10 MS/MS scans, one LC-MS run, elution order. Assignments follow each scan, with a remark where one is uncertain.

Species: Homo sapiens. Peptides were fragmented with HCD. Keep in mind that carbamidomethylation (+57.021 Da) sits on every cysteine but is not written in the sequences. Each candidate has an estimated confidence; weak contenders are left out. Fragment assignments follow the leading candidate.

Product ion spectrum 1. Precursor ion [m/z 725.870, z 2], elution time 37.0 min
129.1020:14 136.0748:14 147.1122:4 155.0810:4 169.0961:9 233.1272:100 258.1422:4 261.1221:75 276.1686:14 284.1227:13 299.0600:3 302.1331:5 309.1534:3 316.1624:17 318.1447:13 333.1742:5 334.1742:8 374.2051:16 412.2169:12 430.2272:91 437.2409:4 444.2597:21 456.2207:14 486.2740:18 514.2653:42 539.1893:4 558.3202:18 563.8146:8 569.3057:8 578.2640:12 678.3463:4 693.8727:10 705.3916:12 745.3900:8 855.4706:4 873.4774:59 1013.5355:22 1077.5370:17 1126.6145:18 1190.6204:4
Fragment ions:
129.10 y1-H2O
136.07 imm Y
147.11 y1
155.08 internal PG
169.10 internal PA
233.13 a2
258.14 y2-H2O
261.12 b2
276.17 internal FK
284.12 internal PGE
316.16 internal PAF
318.14 internal LGM[+15.9949]
333.17 y3
334.17 internal YLG
374.21 b3
412.22 y4-H2O
430.23 y4
437.24 y8++
444.26 internal PAFK
514.27 b5-CH4SO
558.32 y5
578.26 b5
693.87 precursor-CH4SO++
705.39 y6
855.47 y8-H2O
873.48 y8
1013.54 y10-CH4SO
1077.54 y10
1126.61 y11-CH4SO
1190.62 y11
Possible sequences:
1. PYLGM[+15.9949]PAFKPGEK (very strong, 99%)
Molecular formula: C68H103N15O18S
Measured neutral mass: 1449.725 Da

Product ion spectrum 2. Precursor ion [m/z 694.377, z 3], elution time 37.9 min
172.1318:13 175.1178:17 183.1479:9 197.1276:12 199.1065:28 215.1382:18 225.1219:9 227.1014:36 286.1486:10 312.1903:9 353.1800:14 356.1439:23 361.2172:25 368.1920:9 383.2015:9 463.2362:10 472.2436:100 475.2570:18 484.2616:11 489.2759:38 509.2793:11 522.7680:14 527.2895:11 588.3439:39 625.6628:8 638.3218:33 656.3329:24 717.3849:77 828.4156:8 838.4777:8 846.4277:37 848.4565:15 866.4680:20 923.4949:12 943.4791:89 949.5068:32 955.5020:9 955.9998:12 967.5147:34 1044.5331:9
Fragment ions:
175.12 y1
197.13 internal LT-H2O
199.11 b3-NH3++
215.14 internal LT
227.10 internal EP
286.15 internal RE
312.19 internal PLT
356.14 internal PEE
361.22 y3
383.20 internal REP
463.24 y8-H2O++
472.24 y8++
489.28 y4
522.77 y9++
527.29 internal ELQR
588.34 y5
717.38 y6
828.42 y7-H2O
846.43 y7
943.48 y8
955.50 y16++
956.00 y16++ isotope
1044.53 y9
Possible sequences:
1. [+43.0058]-KELQREPLTPEEVQSVR (strong, 90%)
Molecular formula: C88H149N27O31
Measured neutral mass: 2080.109 Da

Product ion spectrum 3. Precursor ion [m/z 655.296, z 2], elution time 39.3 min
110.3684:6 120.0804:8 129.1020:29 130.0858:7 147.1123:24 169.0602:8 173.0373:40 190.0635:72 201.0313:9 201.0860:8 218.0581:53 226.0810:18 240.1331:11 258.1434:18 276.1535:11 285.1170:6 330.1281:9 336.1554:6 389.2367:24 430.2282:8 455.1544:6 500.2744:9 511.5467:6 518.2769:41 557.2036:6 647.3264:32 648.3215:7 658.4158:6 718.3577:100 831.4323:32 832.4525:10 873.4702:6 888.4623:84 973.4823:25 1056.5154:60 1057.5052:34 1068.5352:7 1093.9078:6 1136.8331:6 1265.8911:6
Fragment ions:
129.10 y1-H2O
130.09 y1-NH3
147.11 y1
190.06 internal CG-CO
201.09 internal AE
218.06 internal CG
258.14 y2-H2O
276.15 y2
330.13 internal AEE
389.24 y3
500.27 y4-H2O
518.28 y4
647.33 y5
718.36 y6
831.43 y7
888.46 y8
Possible sequences:
1. CTCGLAEELEK (strong, 90%)
Molecular formula: C52H88N14O21S2
Measured neutral mass: 1308.577 Da

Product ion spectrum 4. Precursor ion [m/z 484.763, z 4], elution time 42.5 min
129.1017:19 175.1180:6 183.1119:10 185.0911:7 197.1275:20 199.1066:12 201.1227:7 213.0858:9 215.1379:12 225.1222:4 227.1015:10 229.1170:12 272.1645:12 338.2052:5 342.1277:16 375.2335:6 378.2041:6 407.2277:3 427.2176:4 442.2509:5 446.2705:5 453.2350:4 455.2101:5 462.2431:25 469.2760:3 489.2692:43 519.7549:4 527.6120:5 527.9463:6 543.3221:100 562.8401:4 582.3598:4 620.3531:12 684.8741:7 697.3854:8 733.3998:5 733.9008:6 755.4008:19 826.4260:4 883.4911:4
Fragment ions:
175.12 y1
183.11 internal SL-H2O
185.09 internal DP-CO
199.11 internal PE-CO
201.12 internal SL
213.09 internal DP
215.14 a2
225.12 b2-H2O
227.10 internal PE
229.12 internal LD
272.16 y5++
338.21 b3-H2O
342.13 internal DPE
375.23 y3
378.20 y7++
442.25 y8++
446.27 y4
453.24 b4-H2O
455.21 internal LDPE
469.28 internal KKPD
489.27 y13+++
527.61 y14+++
527.95 y14+++ isotope
543.32 y5
562.84 y10++
620.35 y11++
684.87 y12++
733.40 y13++
733.90 y13++ isotope
755.40 y7
883.49 y8
Possible sequences:
1. ELLDPEDLKKPDPASLR (very strong, 99%)
Molecular formula: C85H142N22O29
Measured neutral mass: 1935.023 Da

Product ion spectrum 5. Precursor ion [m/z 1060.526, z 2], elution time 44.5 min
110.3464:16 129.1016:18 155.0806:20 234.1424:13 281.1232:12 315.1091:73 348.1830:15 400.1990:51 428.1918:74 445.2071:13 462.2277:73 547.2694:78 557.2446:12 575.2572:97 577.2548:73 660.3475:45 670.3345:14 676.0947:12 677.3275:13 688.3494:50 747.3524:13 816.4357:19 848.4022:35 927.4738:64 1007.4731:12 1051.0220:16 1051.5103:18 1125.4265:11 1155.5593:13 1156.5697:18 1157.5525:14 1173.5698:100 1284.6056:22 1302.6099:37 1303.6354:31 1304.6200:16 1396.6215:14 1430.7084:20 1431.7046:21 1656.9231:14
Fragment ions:
129.10 y1-H2O
234.14 y2
348.18 y3
445.21 y4-NH3
462.23 y4
577.25 y5
747.35 y7
848.40 y8
1051.51 precursor-H2O++
1155.56 y11-H2O
1156.57 y11-H2O isotope
1173.57 y11
1284.61 y12-H2O
1302.61 y12
1430.71 y13
1431.70 y13 isotope
Possible sequences:
1. [+42.0106]-GGCLFLKEPVETAVDNNSK (strong, 90%)
Molecular formula: C91H146N24O32S
Measured neutral mass: 2119.037 Da

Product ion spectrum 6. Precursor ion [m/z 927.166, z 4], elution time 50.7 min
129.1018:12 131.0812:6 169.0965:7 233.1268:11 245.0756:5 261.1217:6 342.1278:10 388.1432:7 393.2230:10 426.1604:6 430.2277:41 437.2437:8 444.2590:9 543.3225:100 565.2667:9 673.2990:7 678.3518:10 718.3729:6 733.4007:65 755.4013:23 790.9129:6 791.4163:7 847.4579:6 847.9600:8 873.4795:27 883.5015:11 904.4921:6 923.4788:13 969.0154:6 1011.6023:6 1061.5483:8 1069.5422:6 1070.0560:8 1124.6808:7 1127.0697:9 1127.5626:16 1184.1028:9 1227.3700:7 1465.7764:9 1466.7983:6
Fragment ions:
131.08 a2
169.10 internal PA
245.08 internal ED
342.13 internal DPE
388.14 b4
543.32 y5
733.40 y13++
755.40 y7
790.91 y14++
791.42 y14++ isotope
847.46 y15++
847.96 y15++ isotope
883.50 y8
1011.60 y9
1069.54 y19++
1124.68 y10
1127.07 y20++
1127.56 y20++ isotope
1227.37 b11
1465.78 y13
Possible sequences:
1. SANDM[+15.9949]EDDSMDLIDSDELLDPEDLKKPDPASLR (weak, 45%)
2. SANDMEDDSM[+15.9949]DLIDSDELLDPEDLKKPDPASLR (weak, 45%)
The fragments leave the site open.
Measured neutral mass: 3704.635 Da

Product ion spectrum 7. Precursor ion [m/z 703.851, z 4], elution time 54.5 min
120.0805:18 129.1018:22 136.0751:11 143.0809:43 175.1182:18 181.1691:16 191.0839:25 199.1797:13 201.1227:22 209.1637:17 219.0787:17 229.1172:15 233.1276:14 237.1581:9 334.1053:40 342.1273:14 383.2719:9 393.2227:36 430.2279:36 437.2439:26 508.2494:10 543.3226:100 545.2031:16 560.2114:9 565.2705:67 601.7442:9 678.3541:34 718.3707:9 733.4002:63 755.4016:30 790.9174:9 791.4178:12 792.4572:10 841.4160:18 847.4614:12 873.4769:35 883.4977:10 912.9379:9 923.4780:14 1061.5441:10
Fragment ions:
175.12 y1
191.08 a2
219.08 b2
334.11 b3
342.13 internal DPE
543.32 y5
733.40 y13++
755.40 y7
790.92 y14++
791.42 y14++ isotope
847.46 y15++
883.50 y8
Possible sequences:
1. SMDLIDSDELLDPEDLKKPDPASLR (strong, 90%)
Molecular formula: C120H198N30O45S
Measured neutral mass: 2811.375 Da

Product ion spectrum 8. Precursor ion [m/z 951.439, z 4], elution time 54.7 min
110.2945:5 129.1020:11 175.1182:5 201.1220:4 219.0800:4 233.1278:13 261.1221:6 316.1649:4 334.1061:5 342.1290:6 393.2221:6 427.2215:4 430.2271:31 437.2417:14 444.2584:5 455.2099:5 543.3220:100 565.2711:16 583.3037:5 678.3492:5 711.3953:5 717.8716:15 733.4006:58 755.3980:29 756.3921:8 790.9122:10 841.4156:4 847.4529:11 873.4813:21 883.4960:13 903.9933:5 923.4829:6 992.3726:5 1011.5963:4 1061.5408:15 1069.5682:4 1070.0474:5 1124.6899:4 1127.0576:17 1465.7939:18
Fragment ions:
175.12 y1
201.12 b2
219.08 internal SM
334.11 internal DSM
342.13 internal DPE
455.21 internal LDPE
543.32 y5
583.30 internal PEDLK
711.40 internal PEDLKK
733.40 y13++
755.40 y7
790.91 y14++
847.45 y15++
883.50 y8
903.99 y16++
1011.60 y9
1127.06 y20++
1465.79 y13
Possible sequences:
1. LSANDMEDDSMDLIDSDELLDPEDLKKPDPASLR (strong, 90%)
Molecular formula: C158H256N40O64S2
Measured neutral mass: 3801.727 Da

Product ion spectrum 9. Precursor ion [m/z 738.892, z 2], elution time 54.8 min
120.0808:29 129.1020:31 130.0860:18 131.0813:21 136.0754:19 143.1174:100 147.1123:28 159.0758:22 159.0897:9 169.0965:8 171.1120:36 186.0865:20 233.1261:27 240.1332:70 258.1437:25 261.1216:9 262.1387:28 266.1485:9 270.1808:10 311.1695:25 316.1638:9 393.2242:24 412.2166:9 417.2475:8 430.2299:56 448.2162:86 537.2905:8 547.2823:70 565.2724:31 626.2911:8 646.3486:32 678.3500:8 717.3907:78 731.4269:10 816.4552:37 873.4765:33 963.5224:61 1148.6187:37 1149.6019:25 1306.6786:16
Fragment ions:
120.08 imm F
129.10 y1-H2O
130.09 y1-NH3
131.08 internal SA-CO
143.12 a2
147.11 y1
159.08 internal SA
159.09 imm W
171.11 b2
186.09 internal GQ
240.13 b3-H2O
258.14 b3
262.14 y2
270.18 internal VAV
311.17 b4-H2O
417.25 internal FVAV
448.22 y3
537.29 y9-H2O++
547.28 y4
646.35 y5
717.39 y6
816.46 y7
963.52 y8
1148.62 y10
1306.68 y12
Possible sequences:
1. GISAGQFVAVVWDK (very strong, 99%)
Molecular formula: C69H105N17O19
Measured neutral mass: 1475.769 Da

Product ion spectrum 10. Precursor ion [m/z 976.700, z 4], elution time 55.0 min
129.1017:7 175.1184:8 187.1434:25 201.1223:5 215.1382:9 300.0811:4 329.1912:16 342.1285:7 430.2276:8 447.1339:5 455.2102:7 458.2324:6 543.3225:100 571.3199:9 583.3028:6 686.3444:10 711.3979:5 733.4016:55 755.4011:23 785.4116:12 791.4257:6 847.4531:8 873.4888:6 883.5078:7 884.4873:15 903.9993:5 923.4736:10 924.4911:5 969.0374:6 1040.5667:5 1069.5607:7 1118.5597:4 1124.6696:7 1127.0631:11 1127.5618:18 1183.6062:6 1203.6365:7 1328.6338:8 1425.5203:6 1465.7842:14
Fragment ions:
175.12 y1
187.14 a2
201.12 internal LS
215.14 b2
342.13 internal DPE
447.13 internal EDDS
455.21 internal LDPE
543.32 y5
583.30 internal PEDLK
711.40 internal PEDLKK
733.40 y13++
755.40 y7
847.45 y15++
904.00 y16++
1069.56 y19++
1118.56 y20-NH3++
1124.67 y10
1127.06 y20++
1127.56 y20++ isotope
1183.61 y21++
1425.52 b13
1465.78 y13
Possible sequences:
1. TLSANDMEDDSMDLIDSDELLDPEDLKKPDPASLR (strong, 90%)
Molecular formula: C162H263N41O66S2
Measured neutral mass: 3902.771 Da